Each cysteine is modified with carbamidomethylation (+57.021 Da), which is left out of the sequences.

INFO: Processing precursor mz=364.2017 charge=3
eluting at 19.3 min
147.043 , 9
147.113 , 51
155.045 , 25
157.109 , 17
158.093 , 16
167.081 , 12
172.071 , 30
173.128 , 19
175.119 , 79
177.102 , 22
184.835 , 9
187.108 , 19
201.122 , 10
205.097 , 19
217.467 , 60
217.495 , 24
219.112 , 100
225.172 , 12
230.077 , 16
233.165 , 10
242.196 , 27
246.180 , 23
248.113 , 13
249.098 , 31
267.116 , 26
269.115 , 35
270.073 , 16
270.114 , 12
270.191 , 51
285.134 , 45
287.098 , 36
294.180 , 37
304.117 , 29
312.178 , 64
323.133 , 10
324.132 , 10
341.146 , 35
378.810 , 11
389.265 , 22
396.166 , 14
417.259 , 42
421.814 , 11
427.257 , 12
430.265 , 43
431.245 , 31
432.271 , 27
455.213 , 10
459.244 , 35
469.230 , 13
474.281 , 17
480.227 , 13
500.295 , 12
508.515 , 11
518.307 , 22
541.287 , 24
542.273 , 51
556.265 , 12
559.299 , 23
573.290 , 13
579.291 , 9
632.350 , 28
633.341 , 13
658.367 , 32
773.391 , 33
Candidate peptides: {"RIFTNFHR": 0.50, "RLFTNFHR": 0.50}
I/L variants: identical fragment masses.
Precursor neutral mass: 1089.583 Da
Explained peaks, assuming the first: 157.11 y1-H2O, 158.09 y1-NH3, 175.12 y1, 242.20 a2, 270.19 b2, 312.18 y2, 389.27 a3, 417.26 b3, 459.24 y3, 500.30 b4-H2O, 518.31 b4, 556.27 y4-NH3, 573.29 y4, 632.35 b5

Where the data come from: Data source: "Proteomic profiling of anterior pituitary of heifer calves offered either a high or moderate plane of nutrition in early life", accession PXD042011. Sampled organism(s): Bos taurus. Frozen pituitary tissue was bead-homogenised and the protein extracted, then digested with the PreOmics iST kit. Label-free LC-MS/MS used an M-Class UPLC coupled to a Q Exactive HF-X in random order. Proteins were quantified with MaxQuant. Sample details: material: anterior pituitary; time: 21 weeks of age. Cleavage enzyme: trypsin. Tandem mass spectra were obtained by HCD.